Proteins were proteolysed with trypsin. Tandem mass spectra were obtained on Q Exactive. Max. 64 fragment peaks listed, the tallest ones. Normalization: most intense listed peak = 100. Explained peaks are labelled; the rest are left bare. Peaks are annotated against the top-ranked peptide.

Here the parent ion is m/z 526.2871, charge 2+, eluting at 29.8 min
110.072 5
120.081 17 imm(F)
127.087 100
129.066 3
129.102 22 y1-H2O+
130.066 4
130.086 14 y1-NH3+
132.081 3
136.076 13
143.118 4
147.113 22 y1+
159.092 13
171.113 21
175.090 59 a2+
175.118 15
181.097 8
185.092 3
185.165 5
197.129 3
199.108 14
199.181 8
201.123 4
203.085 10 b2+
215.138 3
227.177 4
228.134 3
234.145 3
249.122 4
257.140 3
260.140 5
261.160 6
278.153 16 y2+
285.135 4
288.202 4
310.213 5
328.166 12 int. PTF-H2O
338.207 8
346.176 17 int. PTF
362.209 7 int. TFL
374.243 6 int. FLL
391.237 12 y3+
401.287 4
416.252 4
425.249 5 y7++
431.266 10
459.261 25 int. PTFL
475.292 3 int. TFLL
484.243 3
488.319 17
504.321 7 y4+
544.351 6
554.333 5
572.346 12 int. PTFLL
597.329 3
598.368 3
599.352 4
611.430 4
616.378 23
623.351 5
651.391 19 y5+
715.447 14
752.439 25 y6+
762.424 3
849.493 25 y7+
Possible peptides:
  AMPTFLLMK [0.99]
Elemental formula: C49H82N10O11S2 | Error: -0.9 ppm | Intensity explained: 46% | Cleavages seen: 7 of 8 | Measured neutral mass: 1050.560 Da